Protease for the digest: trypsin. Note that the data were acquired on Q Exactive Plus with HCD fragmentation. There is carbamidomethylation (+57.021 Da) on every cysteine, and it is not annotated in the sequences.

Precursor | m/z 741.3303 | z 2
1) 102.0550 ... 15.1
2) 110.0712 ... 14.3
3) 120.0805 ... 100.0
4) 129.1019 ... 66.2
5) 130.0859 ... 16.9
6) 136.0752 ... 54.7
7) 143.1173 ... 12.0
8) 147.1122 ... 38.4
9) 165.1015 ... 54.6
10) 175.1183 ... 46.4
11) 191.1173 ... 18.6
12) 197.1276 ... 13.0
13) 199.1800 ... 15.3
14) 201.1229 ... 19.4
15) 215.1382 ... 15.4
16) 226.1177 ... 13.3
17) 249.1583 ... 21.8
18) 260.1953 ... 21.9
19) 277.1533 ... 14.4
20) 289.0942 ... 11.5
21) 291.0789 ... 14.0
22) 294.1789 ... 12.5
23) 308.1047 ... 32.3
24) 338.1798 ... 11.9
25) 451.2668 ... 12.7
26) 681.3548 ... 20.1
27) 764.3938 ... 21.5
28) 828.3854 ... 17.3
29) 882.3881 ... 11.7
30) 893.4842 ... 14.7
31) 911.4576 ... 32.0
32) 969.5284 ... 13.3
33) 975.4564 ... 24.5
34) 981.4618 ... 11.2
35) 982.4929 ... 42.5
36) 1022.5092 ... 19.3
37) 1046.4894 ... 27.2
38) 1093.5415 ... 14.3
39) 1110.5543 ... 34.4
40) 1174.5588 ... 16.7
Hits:
#1 FCQAFM[Oxidation]TELYR 0.99
PTMs: oxidation on M6 | Chemical formula: C66H96N16O19S2 | Calculated mass: 1480.6479 Da | Precursor mass error: -1.3 ppm | Matched intensity: 52% | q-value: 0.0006 | Neutral mass: 1480.646 Da
Peaks accounted for:
1) 102.0550 ... 15.1 [imm. E]
2) 110.0712 ... 14.3 [?]
3) 120.0805 ... 100.0 [imm. F]
4) 129.1019 ... 66.2 [?]
5) 130.0859 ... 16.9 [?]
6) 136.0752 ... 54.7 [imm. Y]
7) 143.1173 ... 12.0 [?]
8) 147.1122 ... 38.4 [?]
9) 165.1015 ... 54.6 [?]
10) 175.1183 ... 46.4 [y1]
11) 191.1173 ... 18.6 [?]
12) 197.1276 ... 13.0 [?]
13) 199.1800 ... 15.3 [?]
14) 201.1229 ... 19.4 [?]
15) 215.1382 ... 15.4 [?]
16) 226.1177 ... 13.3 [?]
17) 249.1583 ... 21.8 [?]
18) 260.1953 ... 21.9 [?]
19) 277.1533 ... 14.4 [?]
20) 289.0942 ... 11.5 [?]
21) 291.0789 ... 14.0 [?]
22) 294.1789 ... 12.5 [?]
23) 308.1047 ... 32.3 [b2]
24) 338.1798 ... 11.9 [y2]
25) 451.2668 ... 12.7 [y3]
26) 681.3548 ... 20.1 [y5]
27) 764.3938 ... 21.5 [y6-CH4SO]
28) 828.3854 ... 17.3 [y6]
29) 882.3881 ... 11.7 [?]
30) 893.4842 ... 14.7 [?]
31) 911.4576 ... 32.0 [y7-CH4SO]
32) 969.5284 ... 13.3 [?]
33) 975.4564 ... 24.5 [y7]
34) 981.4618 ... 11.2 [?]
35) 982.4929 ... 42.5 [y8-CH4SO]
36) 1022.5092 ... 19.3 [?]
37) 1046.4894 ... 27.2 [y8]
38) 1093.5415 ... 14.3 [?]
39) 1110.5543 ... 34.4 [y9-CH4SO]
40) 1174.5588 ... 16.7 [y9]